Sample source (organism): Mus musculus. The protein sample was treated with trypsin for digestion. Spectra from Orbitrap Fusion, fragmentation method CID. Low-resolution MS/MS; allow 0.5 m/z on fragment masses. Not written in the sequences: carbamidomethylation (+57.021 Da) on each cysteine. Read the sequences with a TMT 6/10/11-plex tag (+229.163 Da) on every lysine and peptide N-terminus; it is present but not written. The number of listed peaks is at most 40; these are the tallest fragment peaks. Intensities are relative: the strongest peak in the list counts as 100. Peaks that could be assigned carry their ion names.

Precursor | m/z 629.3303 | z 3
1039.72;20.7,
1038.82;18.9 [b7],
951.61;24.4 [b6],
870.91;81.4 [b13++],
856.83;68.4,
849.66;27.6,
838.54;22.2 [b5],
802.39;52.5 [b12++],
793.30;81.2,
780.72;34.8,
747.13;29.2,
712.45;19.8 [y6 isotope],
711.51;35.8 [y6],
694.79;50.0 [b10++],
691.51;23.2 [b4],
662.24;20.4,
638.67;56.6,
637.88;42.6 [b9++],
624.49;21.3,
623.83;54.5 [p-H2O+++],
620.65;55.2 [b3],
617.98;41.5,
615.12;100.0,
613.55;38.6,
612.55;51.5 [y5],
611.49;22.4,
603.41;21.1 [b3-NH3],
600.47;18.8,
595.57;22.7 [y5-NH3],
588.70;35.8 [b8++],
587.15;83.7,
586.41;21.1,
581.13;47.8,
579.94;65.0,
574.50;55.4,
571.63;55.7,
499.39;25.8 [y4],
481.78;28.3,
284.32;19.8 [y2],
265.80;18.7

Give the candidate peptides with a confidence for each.
#1 FENAFLSHVISQHQ [near certain, 99%]